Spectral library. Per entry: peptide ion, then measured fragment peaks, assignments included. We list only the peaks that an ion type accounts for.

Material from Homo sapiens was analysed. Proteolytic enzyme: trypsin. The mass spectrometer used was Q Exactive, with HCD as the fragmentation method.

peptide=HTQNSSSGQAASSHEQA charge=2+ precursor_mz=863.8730
101.071; 10 <Imm-Q> | 110.072; 268 <Imm-H>
211.119; 12 <a2> | 225.098; 12 <internal-SH>
230.114; 35 <internal-TQ> | 239.114; 157 <b2>
354.141; 10 <internal-SHE> | 481.216; 19 <b4>
484.218; 54 <y4> | 528.231; 1000 <y11-NH3^2>
568.249; 22 <b5> | 571.246; 23 <y5>
658.277; 41 <y6> | 690.795; 11 <b14^2>
729.313; 31 <y7> | 746.806; 12 <b15-NH3^2>
755.328; 40 <b15^2> | 800.350; 11 <y8>
810.351; 12 <b16-H2O^2> | 819.352; 38 <b16^2>
854.872; 49 <parent-H2O^2> | 855.370; 79 <parent-NH3^2>
927.386; 19 <b9> | 998.424; 20 <b10>
1069.461; 20 <b11> | 1156.501; 10 <b12>
1243.513; 21 <b13> | 1360.573; 15 <y14>
1471.587; 12 <y15-NH3> | 1488.614; 12 <y15>
Estimated probability: 99%

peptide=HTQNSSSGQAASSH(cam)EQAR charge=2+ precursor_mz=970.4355
110.071; 1000 <Imm-H> | 175.119; 361 <y1>
211.119; 59 <a2> | 221.103; 74 <b2-H2O>
239.114; 637 <b2> | 246.156; 122 <y2>
367.172; 60 <b3> | 374.216; 149 <y3>
503.260; 194 <y4> | 568.246; 52 <b5>
697.339; 167 <y5> | 784.377; 61 <y6>
871.401; 197 <y7> | 927.407; 57 <b9>
961.427; 158 <parent-H2O^2> | 961.923; 370 <parent-NH3^2>
1013.481; 145 <y9> | 1069.468; 62 <b11>
1141.547; 64 <y10> | 1198.567; 82 <y11>
1285.583; 72 <y12> | 1372.620; 151 <y13>
1459.651; 55 <y14> | 1573.704; 136 <y15>
1701.752; 82 <y16>
Estimated probability: 85%